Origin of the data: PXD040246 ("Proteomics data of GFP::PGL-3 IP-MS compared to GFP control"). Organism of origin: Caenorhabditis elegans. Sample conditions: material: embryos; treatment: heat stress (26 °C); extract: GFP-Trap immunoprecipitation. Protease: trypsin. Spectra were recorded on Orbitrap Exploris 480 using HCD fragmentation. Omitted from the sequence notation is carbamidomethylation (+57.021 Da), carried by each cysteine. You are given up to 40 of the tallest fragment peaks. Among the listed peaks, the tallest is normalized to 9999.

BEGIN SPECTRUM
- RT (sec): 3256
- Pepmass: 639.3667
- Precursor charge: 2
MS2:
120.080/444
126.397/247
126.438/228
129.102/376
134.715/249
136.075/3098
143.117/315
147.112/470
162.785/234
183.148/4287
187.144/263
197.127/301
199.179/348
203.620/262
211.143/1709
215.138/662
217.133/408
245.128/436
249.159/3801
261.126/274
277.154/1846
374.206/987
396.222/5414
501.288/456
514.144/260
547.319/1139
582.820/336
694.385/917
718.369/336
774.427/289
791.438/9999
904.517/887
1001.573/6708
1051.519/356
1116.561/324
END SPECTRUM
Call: IYPLPFATSIR
Probability: 0.99
Chemical formula: C62H96N14O15; Calculated mass: 1276.7180 Da; Mass error: +0.7 ppm; Bonds covered: 6 of 10; Species: Caenorhabditis elegans; Neutral mass: 1276.719 Da
Labelled peaks: y(5)+ 547.319; y(6)+ 694.385; y(7)+ 791.438; y(7)++ 396.222; y(8)+ 904.517; y(9)+ 1001.573; y(9)++ 501.288; y(10)++ 582.820; b(2)+ 277.154; b(3)+ 374.206; a(2)+ 249.159; int(PL-CO) 183.148; int(PL) 211.143; int(PF-CO) 217.133; int(PF) 245.128; imm. F 120.080; imm. Y 136.075